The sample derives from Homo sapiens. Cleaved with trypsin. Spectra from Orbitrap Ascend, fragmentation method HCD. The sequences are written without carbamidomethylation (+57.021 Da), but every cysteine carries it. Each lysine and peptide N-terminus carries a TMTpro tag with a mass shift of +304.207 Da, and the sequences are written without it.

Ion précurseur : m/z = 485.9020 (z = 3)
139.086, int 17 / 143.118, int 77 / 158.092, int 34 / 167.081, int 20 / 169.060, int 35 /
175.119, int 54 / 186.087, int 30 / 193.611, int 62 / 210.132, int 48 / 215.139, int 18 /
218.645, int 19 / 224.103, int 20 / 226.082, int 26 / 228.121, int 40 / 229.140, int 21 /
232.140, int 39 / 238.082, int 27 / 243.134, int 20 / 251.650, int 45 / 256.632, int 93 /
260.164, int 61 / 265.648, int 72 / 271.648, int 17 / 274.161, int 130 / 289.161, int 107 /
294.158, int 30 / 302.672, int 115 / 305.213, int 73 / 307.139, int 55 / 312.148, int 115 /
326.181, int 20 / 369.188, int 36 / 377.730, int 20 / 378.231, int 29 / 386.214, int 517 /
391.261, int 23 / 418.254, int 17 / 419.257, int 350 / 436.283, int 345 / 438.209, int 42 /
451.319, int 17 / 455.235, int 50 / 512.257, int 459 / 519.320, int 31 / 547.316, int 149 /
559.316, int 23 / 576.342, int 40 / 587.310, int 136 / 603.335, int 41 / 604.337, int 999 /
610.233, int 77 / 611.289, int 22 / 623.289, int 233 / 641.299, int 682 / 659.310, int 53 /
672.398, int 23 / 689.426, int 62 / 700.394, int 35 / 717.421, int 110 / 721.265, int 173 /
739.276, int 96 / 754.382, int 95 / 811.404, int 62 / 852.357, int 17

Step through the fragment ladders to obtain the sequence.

The precursor ion (m/z 485.9020, charge 3+) has a neutral mass of 1454.684 Da.

In the y series, reading runs from the C-terminus and begins at water plus a proton (19.018):
y1 175.119: +156.101 = R
y2 232.140: +57.021 = G
y3 289.161: +57.021 = G
y4 386.214: +97.053 = P
y(n) 610.233: +224.019 = an unresolved gap
y(n) 739.276: +129.043 = E
y(n) 852.357: +113.081 = L/I
MH+ minus the last y ion: 603.33 = an unresolved gap

Starting from a proton (1.007), the b series reads from the N-terminus:
b1 419.257: +418.250 = N with the terminal +304.21
b2 547.316: +128.059 = Q
b3 604.337: +57.021 = G
b4 717.421: +113.084 = L/I

From these steps alone: NQGLE<224.019>PGGR. Mass does not tell L from I, so L stands for either.

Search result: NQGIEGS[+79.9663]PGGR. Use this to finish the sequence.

GS[+79.9663] weighs 224.020, for the gap of 224.019.
Whole peptide: calculated 1454.684 Da, measured 1454.684.

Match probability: 0.99
Fragment matches:
- y1-NH3, 158.092
- y1, 175.119
- internal-QG, 186.087
- y4²⁺, 193.611
- internal-IE-CO, 215.139
- y5-H3PO4²⁺, 228.121
- y2, 232.140
- internal-IE, 243.134
- y6-H3PO4²⁺, 256.632
- y3, 289.161
- intact tag, 305.213
- y4-NH3, 369.188
- y4, 386.214
- a1, 391.261
- b1, 419.257
- y5-H3PO4, 455.235
- y6-H3PO4, 512.257
- a2, 519.320
- b2, 547.316
- a3, 576.342
- b3-NH3, 587.310
- b3, 604.337
- y6, 610.233
- y7-H3PO4, 641.299
- a4, 689.426
- b4-NH3, 700.394
- b4, 717.421
- y7-H2O, 721.265
- y7, 739.276
- y8-H3PO4, 754.382
- y9-H3PO4, 811.404
- y8, 852.357